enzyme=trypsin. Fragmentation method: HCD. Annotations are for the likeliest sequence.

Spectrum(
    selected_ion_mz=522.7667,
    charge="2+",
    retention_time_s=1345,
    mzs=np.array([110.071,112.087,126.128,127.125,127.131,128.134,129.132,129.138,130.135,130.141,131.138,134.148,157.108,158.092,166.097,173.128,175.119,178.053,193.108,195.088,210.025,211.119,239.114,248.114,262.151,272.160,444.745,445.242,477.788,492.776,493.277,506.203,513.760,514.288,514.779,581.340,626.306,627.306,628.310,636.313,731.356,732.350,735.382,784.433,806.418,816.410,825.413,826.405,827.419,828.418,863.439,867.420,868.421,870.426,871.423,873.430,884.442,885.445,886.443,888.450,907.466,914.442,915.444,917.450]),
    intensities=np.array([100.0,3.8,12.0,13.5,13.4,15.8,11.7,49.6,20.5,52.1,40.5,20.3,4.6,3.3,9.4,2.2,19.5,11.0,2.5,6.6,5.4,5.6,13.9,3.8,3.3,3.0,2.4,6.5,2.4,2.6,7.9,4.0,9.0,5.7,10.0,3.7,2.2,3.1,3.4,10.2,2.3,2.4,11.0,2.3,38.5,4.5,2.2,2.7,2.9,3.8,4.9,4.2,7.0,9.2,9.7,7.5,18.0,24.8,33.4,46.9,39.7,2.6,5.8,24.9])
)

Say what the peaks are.
- 110.071: immonium H
- 907.466: y8
- 806.418: y7
- 175.119: y1
- 239.114: b2
- 735.382: y6
- 636.313: y5
- 513.760: precursor-18^2
- 211.119: a2
- 157.108: y1-18
- 506.203: y4-17
- 112.087: immonium R-17
- 158.092: y1-17
- 262.151: y2
- 272.160: int(TAV)

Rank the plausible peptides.
HTAVIC[Carbamidomethyl]TSR
Probability correct: 99%
Alternatives: none